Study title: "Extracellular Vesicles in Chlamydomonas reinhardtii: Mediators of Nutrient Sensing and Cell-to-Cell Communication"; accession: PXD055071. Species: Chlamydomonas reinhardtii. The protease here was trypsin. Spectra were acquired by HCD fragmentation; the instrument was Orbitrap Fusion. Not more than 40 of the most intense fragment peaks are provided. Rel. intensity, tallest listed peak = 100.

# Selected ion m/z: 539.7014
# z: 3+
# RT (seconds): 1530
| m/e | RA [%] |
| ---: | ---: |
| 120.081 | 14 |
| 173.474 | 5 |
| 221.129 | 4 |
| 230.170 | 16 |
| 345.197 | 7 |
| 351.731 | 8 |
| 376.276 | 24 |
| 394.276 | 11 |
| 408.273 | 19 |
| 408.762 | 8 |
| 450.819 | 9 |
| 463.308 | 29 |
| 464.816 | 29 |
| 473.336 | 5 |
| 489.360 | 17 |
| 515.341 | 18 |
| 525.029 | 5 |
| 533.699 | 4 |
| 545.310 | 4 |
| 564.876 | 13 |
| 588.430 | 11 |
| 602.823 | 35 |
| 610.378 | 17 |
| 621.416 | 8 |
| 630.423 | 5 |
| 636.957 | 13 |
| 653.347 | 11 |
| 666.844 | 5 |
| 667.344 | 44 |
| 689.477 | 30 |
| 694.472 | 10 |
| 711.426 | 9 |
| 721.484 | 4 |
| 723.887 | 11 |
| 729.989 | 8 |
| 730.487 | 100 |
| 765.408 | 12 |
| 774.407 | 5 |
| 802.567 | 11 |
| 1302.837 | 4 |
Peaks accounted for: 230.170 whole tag, 345.197 b1, 351.731 b2++, 376.276 y1, 408.273 b3++, 464.816 b4++, 489.360 y2, 515.341 b5++, 533.699 prec-H2O+++, 564.876 b6++, 588.430 y3, 621.416 b7++, 636.957 y7++, 689.477 y4, 802.567 y5
Peptide candidates: {"(+229.16)-DK(+229.16)IITVLK(+229.16)": "99%"}
Modifications: a TMT 6/10/11-plex tag on the N-terminus, a TMT 6/10/11-plex tag on K2 and a TMT 6/10/11-plex tag on K8
Molecular formula: C67[13C]12H140N13[15N]3O18
Matched intensity: 38%
Order not shown by the fragments: none